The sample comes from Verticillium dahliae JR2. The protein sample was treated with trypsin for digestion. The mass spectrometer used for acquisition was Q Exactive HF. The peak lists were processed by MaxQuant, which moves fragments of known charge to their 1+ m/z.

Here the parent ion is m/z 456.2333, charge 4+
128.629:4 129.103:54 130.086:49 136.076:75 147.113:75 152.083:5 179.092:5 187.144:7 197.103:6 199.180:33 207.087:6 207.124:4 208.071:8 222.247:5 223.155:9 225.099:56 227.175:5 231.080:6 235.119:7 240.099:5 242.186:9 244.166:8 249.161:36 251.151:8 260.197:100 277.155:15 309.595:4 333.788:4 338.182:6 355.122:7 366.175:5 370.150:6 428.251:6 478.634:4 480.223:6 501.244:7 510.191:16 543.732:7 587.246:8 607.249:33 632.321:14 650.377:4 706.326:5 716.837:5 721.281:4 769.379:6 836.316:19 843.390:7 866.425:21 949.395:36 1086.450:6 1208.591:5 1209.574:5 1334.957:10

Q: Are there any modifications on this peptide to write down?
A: Nope.

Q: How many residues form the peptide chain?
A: Its length is 15 residues.

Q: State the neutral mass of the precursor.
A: M = (m/z − 1.00728) × 4 = 1820.904 Da.

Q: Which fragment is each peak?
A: y2 (260.197) | y1 (147.113) | immonium Y (136.076) | int(SH) (225.099) | y1-H2O (129.103) | y1-NH3 (130.086) | int(LY-CO) (249.161) | int(PHEQD) (607.249) | a2 (199.180) | y7 (866.425) | int(HEQD) (510.191) | int(LY) (277.155) | y5 (632.321) | int(HL-CO) (223.155) | y2-H2O (242.186) | int(HL) (251.151) | int(PH) (235.119) | int(LYSH) (501.244) | y6 (769.379) | int(SHL) (338.182) | int(SH-CO) (197.103) | int(SH-H2O) (207.087) | y12^2 (716.837) | y10 (1208.591) | b2 (227.175) | int(HLD) (366.175) | int(PH-CO) (207.124)

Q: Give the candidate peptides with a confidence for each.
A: ILYSHLDNPHEQDIK
Posterior probability: 99%
Lower-ranked matches: none found

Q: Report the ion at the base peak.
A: The peak at m/z 260.197 belongs to y2, i.e. the last 2 residues (IK), charge 1+.

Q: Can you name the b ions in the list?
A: b2.

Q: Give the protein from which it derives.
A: Aconitate hydratase, mitochondrial (VDGE_02332, A0A444RLH1), residues 77 to 91; number of other genes with the same peptide: 1.